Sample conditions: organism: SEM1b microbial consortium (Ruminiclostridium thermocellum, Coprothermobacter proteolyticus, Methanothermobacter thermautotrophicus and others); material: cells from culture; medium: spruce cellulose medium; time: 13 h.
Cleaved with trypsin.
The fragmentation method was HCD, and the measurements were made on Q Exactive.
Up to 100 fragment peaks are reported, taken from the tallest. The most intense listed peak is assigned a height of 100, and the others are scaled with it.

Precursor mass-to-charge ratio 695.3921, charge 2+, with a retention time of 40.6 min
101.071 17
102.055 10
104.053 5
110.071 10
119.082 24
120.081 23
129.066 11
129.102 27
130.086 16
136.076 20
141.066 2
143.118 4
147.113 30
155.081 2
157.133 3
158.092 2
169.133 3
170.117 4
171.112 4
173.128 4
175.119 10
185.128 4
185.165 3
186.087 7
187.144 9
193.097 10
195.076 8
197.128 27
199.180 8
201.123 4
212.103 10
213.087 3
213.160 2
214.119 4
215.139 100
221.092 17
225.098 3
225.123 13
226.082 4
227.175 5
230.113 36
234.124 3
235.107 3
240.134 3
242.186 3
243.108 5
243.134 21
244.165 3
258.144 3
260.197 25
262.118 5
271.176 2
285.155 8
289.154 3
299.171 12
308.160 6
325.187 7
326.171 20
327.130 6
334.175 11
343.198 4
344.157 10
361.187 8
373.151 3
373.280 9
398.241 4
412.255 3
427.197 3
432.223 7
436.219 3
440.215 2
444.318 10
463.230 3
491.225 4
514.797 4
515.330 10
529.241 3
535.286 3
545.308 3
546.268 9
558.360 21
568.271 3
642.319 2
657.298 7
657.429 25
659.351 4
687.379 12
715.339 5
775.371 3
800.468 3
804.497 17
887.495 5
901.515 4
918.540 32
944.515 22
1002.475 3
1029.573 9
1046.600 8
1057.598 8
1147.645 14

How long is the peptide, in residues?
Number of residues: 12.

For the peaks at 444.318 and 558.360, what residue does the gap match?
That is a gap of 114.042, so it matches asparagine (N) (residue mass 114.043).

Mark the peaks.
a2 (215.139), internal TQ (230.113), y8 (918.540), y1 (147.113), y1-H2O (129.102), y2 (260.197), y6 (657.429), F immonium (120.081), b2 (243.134), y5 (558.360), b3-H2O (326.171), y7 (804.497), Q immonium (101.071), y1-NH3 (130.086), y10 (1147.645), b2-H2O (225.123), internal NAI (299.171), internal TQN (344.157), y4 (444.318), internal TQ-H2O (212.103), a1 (102.055), y9-NH3 (1029.573), y3 (373.280), y9 (1046.600), internal IL-CO (199.180), internal VNA (285.155), internal NFV (361.187), internal NA (186.087), internal FVNA (432.223), internal ITQ-H2O (325.187), internal IL (227.175), internal NF (262.118), internal QN (243.108), b6-H2O (715.339), internal ITQ (343.198), internal VNAI (398.241), internal TQNF (491.225), internal AI (185.128), internal VN (214.119), y8-NH3 (901.515), internal NF-CO (234.124), y2-H2O (242.186), internal AI-CO (157.133), internal NAIL (412.255), b5-H2O (568.271), internal NA-CO (158.092)

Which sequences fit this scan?
EITQNFVNAILK
Est. probability: 99%

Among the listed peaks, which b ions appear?
b2.

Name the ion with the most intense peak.
That's a2 at m/z 215.139, in other words the first 2 residues (EI), charge 1+, minus CO.